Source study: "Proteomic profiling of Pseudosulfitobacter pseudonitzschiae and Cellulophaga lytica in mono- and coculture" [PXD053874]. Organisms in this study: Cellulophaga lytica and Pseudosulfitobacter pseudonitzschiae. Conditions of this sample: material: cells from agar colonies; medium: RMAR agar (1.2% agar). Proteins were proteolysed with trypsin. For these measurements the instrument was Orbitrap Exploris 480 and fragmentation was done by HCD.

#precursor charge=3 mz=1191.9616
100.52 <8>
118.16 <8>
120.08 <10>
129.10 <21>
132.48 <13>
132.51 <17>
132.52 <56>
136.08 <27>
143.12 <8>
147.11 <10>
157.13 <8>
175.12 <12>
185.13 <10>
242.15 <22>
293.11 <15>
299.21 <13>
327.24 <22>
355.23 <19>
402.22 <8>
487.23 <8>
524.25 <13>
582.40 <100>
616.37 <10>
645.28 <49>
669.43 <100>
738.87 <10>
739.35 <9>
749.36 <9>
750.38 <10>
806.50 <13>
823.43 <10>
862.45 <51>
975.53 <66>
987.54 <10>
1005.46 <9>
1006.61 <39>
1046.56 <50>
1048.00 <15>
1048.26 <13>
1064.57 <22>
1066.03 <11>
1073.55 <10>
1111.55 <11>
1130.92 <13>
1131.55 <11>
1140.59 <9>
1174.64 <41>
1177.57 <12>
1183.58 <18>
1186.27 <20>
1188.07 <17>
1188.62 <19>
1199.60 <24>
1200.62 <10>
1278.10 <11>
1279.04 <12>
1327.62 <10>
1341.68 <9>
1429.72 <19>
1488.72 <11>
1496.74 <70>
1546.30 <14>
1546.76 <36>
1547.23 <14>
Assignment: AIGLKVPELVFANLDDSFSKTEPDEEIQDLLK
P(correct): 0.90
Other possibilities: none
PTMs: none
Chemical formula: C161H257N37O54
Monoisotopic mass: 3572.8502 Da
Error: +3.6 ppm
Share of listed intensity explained: 31%
Bond coverage: 10 of 31
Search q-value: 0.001
Protein's organism: Cellulophaga lytica
Observed mass: 3572.863 Da
Ions assigned: b6 = 582.40; y26++ = 1496.74; y10 = 1199.60; a4 = 327.24; b20-NH3++ = 1064.57; b3 = 242.15; y1-H2O = 129.10; precursor-NH3+++ = 1186.27; y12 = 1429.72; b4 = 355.23; internal GLK = 299.21; y19++ = 1111.55; y5 = 616.37; F immonium = 120.08; b2 = 185.13; y8 = 987.54; y1 = 147.11; a2 = 157.13